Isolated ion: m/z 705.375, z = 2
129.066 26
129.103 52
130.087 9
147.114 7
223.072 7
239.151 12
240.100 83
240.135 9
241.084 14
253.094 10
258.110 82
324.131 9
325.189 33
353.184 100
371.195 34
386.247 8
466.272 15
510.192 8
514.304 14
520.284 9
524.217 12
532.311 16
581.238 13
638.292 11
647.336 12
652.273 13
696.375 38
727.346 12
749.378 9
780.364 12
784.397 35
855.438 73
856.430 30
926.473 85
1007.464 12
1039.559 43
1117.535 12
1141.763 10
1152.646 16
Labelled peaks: 147.11 (y1 +K); 532.31 (y4 +EQK); 647.34 (y5 +D); 784.40 (y6 +H); 855.44 (y7 +A); 926.47 (y8 +A); 1039.56 (y9 +L); 520.28 (y9++); 1152.65 (y10 +L); 258.11 (b2 +EQ); 371.20 (b3 +L); 129.10 (y1-H2O); 130.09 (y1-NH3); 514.30 (y4-H2O); 240.10 (b2-H2O); 241.08 (b2-NH3); 353.18 (b3-H2O); 466.27 (b4-H2O); 1117.54 (b10-H2O); 696.38 (prec-H2O++); 253.09 (internal-HD); 324.13 (internal-AHD)
Leading candidate: EQLLAAHDEQKK (confident)
Formula: C60H100N18O21
Matched intensity: 77%
Cleavages seen: 8 of 11
Residues whose order the peaks leave open: E1-Q2, E9-K11

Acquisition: The sample originates from Homo sapiens. Protein cleavage by trypsin. Fragmentation mode: HCD.